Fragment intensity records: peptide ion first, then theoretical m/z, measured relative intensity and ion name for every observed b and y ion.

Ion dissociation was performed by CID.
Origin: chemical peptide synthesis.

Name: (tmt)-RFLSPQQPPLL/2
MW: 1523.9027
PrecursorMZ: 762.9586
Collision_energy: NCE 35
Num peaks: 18
342.239 9 y3
386.271 4 b1
439.292 78 y4
479.787 4 b6(2+)
533.340 3 b2
543.817 30 b7(2+)
567.350 2 y5
592.343 23 b8(2+)
640.869 26 b9(2+)
646.424 15 b3
695.409 1 y6
697.411 80 b10(2+)
733.456 21 b4
792.461 10 y7
879.493 5 y8
958.567 17 b6
1086.626 100 b7
1183.678 2 b8

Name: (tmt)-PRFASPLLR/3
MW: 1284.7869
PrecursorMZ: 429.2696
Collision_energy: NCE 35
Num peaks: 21
175.119 29 y1
242.166 34 b2(2+)
249.674 18 y4(2+)
288.203 9 y2
293.190 5 y5(2+)
315.700 7 b3(2+)
328.708 3 y6(2+)
351.218 13 b4(2+)
394.734 28 b5(2+)
401.287 18 y3
443.261 9 b6(2+)
483.324 2 b2
498.340 52 y4
499.803 99 b7(2+)
556.345 100 b8(2+)
585.372 23 y5
656.409 10 y6
701.430 1 b4
788.462 2 b5
803.477 10 y7
998.598 11 b7

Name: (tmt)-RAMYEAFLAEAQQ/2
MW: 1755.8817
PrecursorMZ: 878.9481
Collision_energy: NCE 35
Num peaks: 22
386.271 1 b1
475.215 3 y4
476.250 3 b6(2+)
546.252 5 y5
549.784 14 b7(2+)
588.349 3 b3
606.326 19 b8(2+)
641.844 25 b9(2+)
659.336 2 y6
706.366 72 b10(2+)
741.884 47 b11(2+)
751.412 4 b4
805.914 100 b12(2+)
806.404 46 y7
880.455 2 b5
951.492 10 b6
1098.560 14 b7
1211.644 18 b8
1282.682 14 b9
1411.724 14 b10
1482.761 12 b11
1610.820 1 b12

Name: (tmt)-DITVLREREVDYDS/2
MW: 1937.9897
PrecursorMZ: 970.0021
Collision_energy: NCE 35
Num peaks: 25
345.197 9 b1
458.281 2 b2
499.167 2 y4
559.329 2 b3
584.765 1 y9(2+)
598.235 2 y5
606.867 28 b8(2+)
641.307 1 y10(2+)
658.397 3 b4
671.388 10 b9(2+)
690.841 1 y11(2+)
720.922 6 b10(2+)
727.278 6 y6
741.365 2 y12(2+)
771.481 5 b5
778.436 49 b11(2+)
797.907 24 y13(2+)
859.967 6 b12(2+)
883.379 13 y7
917.481 100 b13(2+)
927.582 10 b6
1012.422 2 y8
1056.625 8 b7
1212.726 1 b8
1594.807 2 y13

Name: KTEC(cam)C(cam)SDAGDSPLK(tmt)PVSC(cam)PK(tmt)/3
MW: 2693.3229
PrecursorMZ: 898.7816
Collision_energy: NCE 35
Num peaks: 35
359.193 2 b3
376.276 3 y1
473.328 14 y2
519.223 1 b4
633.359 4 y3
637.389 10 y7(2+)
654.745 1 b12(2+)
679.254 2 b5
693.931 2 y8(2+)
720.391 11 y4
742.457 15 y9(2+)
766.286 2 b6
785.973 100 y10(2+)
819.460 2 y5
871.997 3 y12(2+)
881.313 30 b7
889.916 15 b14(2+)
907.516 9 y13(2+)
916.512 47 y6
938.443 2 b15(2+)
952.350 4 b8
987.977 4 b16(2+)
1008.545 1 y15(2+)
1009.371 3 b9
1031.493 3 b17(2+)
1088.561 2 y16(2+)
1111.508 5 b18(2+)
1124.398 56 b10
1160.034 2 b19(2+)
1168.576 4 y17(2+)
1211.430 7 b11
1233.097 5 y18(2+)
1273.770 2 y7
1421.567 4 b13
1778.825 1 b14

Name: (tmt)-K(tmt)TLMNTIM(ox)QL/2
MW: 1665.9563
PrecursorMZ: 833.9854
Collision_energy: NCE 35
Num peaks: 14
407.196 10 y3
523.825 3 b5(2+)
574.349 31 b6(2+)
587.428 7 b1
621.328 10 y5
630.891 66 b7(2+)
704.409 79 b8(2+)
735.371 3 y6
768.438 100 b9(2+)
932.600 14 b4
1046.643 10 b5
1147.691 10 b6
1260.775 38 b7
1407.810 10 b8

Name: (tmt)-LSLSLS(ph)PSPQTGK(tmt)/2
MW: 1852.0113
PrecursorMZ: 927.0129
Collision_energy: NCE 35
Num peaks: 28
343.254 5 b1
376.276 22 y1
430.286 6 b2
433.297 10 y2
472.274 5 y7(2+)
534.345 9 y3
543.370 11 b3
612.315 6 y9(2+)
630.402 15 b4
662.403 3 y4
712.373 4 y11(2+)
743.486 18 b5
755.889 8 y12(2+)
759.456 43 y5
846.488 11 y6
910.485 16 b6
943.541 100 y7
1007.538 2 b7
1094.570 2 b8
1110.539 10 y8
1191.622 3 b9
1223.623 4 y9
1310.656 7 y10
1319.681 2 b10
1420.729 2 b11
1423.740 2 y11
1477.750 5 b12
1510.772 3 y12